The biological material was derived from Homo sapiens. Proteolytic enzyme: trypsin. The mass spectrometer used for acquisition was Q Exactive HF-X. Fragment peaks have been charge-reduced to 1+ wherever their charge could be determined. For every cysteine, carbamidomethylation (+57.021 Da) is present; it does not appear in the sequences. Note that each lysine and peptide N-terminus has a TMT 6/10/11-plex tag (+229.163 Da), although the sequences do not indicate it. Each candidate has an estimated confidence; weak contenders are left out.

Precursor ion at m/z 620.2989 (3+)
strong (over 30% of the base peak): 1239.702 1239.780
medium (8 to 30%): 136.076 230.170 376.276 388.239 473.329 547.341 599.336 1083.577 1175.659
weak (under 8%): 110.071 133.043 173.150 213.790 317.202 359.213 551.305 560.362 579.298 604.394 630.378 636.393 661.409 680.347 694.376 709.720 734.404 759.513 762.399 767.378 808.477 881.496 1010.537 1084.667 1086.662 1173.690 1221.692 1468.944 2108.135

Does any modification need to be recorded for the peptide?
Yes. The peptide carries the following: oxidation on M9.

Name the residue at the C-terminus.
Lysine, symbol K.

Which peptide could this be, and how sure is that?
SAPNYCDQM(ox)GNK
Estimated probability: 99%
Competing matches: none close

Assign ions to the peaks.
* 230.17 = whole tag
* 599.34 = b4
* 136.08 = imm Y
* 388.24 = b2
* 547.34 = y3
* 376.28 = y1
* 762.40 = b5
* 734.40 = a5
* 317.20 = b1
* 630.38 = y4-CH4SO
* 133.04 = imm C(cam)
* 694.38 = y4

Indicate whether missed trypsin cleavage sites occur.
Missed sites: 0.

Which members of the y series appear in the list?
y1, y3 and y4.

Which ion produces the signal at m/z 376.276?
m/z 376.276 is labelled y1, which refers to the last residue (K), charge 1+.

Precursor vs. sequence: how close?
Using the theoretical m/z of 620.2991, one obtains an error of -0.3 ppm.